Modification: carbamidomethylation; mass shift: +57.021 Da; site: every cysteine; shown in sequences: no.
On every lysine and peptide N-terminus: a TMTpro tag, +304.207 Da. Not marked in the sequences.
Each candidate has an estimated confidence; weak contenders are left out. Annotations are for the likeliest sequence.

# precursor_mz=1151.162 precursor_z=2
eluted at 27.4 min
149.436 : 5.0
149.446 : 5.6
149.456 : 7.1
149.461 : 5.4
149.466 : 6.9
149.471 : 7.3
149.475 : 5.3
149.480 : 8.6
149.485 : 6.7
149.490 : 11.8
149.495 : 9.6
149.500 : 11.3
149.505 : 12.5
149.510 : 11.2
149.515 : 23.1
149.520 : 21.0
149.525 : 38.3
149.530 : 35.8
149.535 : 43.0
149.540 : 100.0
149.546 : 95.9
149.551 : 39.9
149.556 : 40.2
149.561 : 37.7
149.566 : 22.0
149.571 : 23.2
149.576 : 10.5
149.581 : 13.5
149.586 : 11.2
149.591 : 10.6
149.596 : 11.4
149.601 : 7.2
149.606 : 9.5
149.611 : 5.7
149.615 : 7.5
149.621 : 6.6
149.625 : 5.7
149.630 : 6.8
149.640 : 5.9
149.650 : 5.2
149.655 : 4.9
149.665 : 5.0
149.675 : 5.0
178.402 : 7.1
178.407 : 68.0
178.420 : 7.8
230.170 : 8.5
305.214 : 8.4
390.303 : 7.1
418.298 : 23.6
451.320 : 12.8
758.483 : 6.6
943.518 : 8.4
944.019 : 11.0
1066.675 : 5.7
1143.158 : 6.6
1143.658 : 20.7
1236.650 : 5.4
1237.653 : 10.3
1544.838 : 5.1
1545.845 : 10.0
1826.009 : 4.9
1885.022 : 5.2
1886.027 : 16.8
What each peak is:
451.320	y1
1236.650	y11
418.298	b1
758.483	b4
390.303	a1
305.214	intact tag
Possible identities: {"LPSRPPLPGSGGSQSGAK": 0.60, "another sequence or form": 0.40}
Observed mass: 2300.309 Da

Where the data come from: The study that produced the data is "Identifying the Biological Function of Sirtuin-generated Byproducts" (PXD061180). Source species: Homo sapiens. Digestion: trypsin. Acquired on Orbitrap Fusion Lumos with HCD.